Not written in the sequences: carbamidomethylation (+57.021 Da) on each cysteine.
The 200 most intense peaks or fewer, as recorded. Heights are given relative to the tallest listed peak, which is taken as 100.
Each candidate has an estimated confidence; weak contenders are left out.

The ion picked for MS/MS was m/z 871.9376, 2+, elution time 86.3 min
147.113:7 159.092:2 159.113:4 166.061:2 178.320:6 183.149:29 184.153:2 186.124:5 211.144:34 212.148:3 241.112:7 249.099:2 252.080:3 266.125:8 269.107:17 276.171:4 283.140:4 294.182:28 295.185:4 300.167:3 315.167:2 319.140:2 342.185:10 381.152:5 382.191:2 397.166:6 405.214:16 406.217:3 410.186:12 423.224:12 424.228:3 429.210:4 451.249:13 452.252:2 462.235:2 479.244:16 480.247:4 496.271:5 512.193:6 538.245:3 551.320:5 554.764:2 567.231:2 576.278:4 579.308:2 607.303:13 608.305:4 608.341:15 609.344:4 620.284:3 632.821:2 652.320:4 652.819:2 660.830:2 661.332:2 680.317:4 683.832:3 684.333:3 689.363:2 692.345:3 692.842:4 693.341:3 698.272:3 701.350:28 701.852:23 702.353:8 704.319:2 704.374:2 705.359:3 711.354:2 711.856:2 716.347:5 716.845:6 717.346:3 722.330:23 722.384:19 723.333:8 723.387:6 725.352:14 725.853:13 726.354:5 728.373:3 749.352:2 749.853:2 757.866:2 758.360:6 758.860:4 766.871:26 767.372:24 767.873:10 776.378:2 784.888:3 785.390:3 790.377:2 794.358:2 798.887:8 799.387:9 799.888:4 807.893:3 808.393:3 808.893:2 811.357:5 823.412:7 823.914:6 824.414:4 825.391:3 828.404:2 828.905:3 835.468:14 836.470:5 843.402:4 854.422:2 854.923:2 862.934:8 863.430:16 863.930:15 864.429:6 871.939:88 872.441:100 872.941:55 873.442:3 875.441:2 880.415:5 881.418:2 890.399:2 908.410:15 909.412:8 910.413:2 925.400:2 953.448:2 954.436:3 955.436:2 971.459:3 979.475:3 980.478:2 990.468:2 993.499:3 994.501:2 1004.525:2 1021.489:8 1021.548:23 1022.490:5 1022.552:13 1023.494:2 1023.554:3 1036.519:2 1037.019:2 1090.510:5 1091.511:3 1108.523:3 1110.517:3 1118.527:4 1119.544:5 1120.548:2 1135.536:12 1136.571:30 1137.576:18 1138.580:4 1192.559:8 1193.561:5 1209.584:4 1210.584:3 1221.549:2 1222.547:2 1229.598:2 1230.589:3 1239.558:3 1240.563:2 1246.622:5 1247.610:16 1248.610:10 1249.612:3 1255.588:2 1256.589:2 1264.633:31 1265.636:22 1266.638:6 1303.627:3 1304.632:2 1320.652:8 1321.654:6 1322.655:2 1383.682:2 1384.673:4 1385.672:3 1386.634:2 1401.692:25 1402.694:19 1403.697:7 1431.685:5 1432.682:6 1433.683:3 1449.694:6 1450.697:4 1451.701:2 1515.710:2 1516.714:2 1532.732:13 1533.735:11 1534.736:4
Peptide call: PIMHQDWLNGKEFK
Posterior probability: 99%
Modified residues: none
Matched intensity: 88%
Backbone bonds with an ion: 13 of 13
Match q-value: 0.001
Measured neutral mass: 1741.861 Da
Order not fixed by the main ion series: none
Fragment matches:
y1+ 147.113
y2+ 294.182
y3+ 423.224
y4+ 551.320
y5+ 608.341
y6+ 722.384
y7+ 835.468
y8+ 1021.548
y9+ 1136.571
y10+ 1264.633
y10++ 632.821
y11+ 1401.692
y11++ 701.350
y12+ 1532.732
y12++ 766.871
y13++ 823.412
b2+ 211.144
b3+ 342.185
b4+ 479.244
b5+ 607.303
b6+ 722.330
b7+ 908.410
b8+ 1021.489
b9+ 1135.536
b10+ 1192.559
b11+ 1320.652
b11++ 660.830
b12+ 1449.694
b12++ 725.352
b13++ 798.887
y2-H2O+ 276.171
y3-H2O+ 405.214
y6-H2O+ 704.374
y6-NH3+ 705.359
y8-NH3+ 1004.525
y9-NH3+ 1119.544
y10-H2O+ 1246.622
y10-NH3+ 1247.610
y11-H2O+ 1383.682
y11-NH3+ 1384.673
y11-H2O++ 692.345
y11-NH3++ 692.842
y12-NH3+ 1515.710
y12-H2O++ 757.866
y12-NH3++ 758.360
b6-H2O+ 704.319
b7-H2O+ 890.399
b11-NH3+ 1303.627
b11-NH3++ 652.320
b12-H2O+ 1431.685
b12-NH3+ 1432.682
b12-H2O++ 716.347
b12-NH3++ 716.845
b13-NH3++ 790.377
a2+ 183.149
a4+ 451.249
a5+ 579.308
a7+ 880.415
a8+ 993.499
p-H2O++ 862.934
p-NH3++ 863.430
p++ 871.939
int. GK 186.124
int. MH-CO 241.112
int. HQ 266.125
int. MH 269.107
int. NGK 300.167
int. GKE 315.167
int. HQD 381.152
int. IMH 382.191
int. MHQ 397.166
int. NGKE 429.210
int. GKEF 462.235
int. MHQD 512.193
int. HQDW 567.231
imm. W 159.092
a2+ 13C 184.153
b2+ 13C 212.148
y2+ 13C 295.185
y3-H2O+ 13C 406.217
y3+ 13C 424.228
a4+ 13C 452.252
b4+ 13C 480.247
b5+ 13C 608.305
y5+ 13C 609.344
b11-NH3++ 13C 652.819
b11++ 13C 661.332
y11-NH3++ 13C 693.341
y11++ 13C 701.852
y11++ 13C2 702.353
b12-NH3++ 13C 717.346
b6+ 13C 723.333
y6+ 13C 723.387
b12++ 13C 725.853
b12++ 13C2 726.354
y12-NH3++ 13C 758.860
y12++ 13C 767.372
y12++ 13C2 767.873
b13++ 13C 799.387
b13++ 13C2 799.888
y13++ 13C 823.914
y13++ 13C2 824.414
y7+ 13C 836.470
p-NH3++ 13C 863.930
p-NH3++ 13C2 864.429
p++ 13C 872.441
p++ 13C2 872.941
p++ 13C3 873.442
a7+ 13C 881.418
b7+ 13C 909.412
b7+ 13C2 910.413
a8+ 13C 994.501
b8+ 13C 1022.490
y8+ 13C 1022.552
b8+ 13C2 1023.494
y8+ 13C2 1023.554
y9-NH3+ 13C 1120.548
y9+ 13C 1137.576
y9+ 13C2 1138.580
b10+ 13C 1193.561
y10-NH3+ 13C 1248.610
y10-NH3+ 13C2 1249.612
y10+ 13C 1265.636
y10+ 13C2 1266.638
b11-NH3+ 13C 1304.632
b11+ 13C 1321.654
b11+ 13C2 1322.655
y11-NH3+ 13C 1385.672
y11+ 13C 1402.694
y11+ 13C2 1403.697
b12-NH3+ 13C 1433.683
b12+ 13C 1450.697
b12+ 13C2 1451.701
y12-NH3+ 13C 1516.714
y12+ 13C 1533.735
y12+ 13C2 1534.736

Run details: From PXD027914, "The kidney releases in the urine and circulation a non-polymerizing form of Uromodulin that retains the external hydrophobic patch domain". This one is from Homo sapiens. Conditions of this sample: method: Orbitrap Fusion Lumos, trypsin digest, EThcD. The enzyme used for digestion was trypsin. Fragmentation was carried out by HCD.